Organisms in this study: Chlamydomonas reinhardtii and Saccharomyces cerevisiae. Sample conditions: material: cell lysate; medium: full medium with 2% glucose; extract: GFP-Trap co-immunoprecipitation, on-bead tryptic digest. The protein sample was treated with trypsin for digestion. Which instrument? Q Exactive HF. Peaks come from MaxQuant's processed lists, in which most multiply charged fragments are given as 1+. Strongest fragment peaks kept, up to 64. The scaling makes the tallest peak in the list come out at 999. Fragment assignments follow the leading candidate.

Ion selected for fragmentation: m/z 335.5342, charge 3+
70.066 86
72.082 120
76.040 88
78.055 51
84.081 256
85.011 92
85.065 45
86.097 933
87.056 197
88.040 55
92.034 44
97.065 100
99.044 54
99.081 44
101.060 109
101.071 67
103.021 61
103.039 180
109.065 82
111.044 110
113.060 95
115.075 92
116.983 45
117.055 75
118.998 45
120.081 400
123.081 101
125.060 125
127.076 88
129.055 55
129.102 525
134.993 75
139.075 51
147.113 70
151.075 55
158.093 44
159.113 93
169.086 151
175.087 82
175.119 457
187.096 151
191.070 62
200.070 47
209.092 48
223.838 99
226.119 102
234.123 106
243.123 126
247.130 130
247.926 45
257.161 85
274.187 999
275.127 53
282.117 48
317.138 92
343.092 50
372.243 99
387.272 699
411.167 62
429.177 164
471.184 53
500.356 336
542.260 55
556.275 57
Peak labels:
| m/z | ion |
|---|---|
| 175.119 | y1 +R |
| 274.187 | y2 +V |
| 387.272 | y3 +L |
| 500.356 | y4 +L |
| 372.243 | y6(2+) +DK |
| 158.093 | y1-NH3 |
| 257.161 | y2-NH3 |
| 87.056 | a1 |
| 234.123 | a2 |
| 72.082 | immonium V |
| 84.081 | immonium K-NH3 |
| 86.097 | immonium L/I |
| 88.040 | immonium D |
| 120.081 | immonium F |
Peptide candidates:
- NFDKLLVR (high)
Modifications: none; Precursor error: -0.7 ppm; Explained intensity: 52%; Backbone bonds with an ion: 5 of 7; Order not shown by the fragments: N1-F2, D3-K4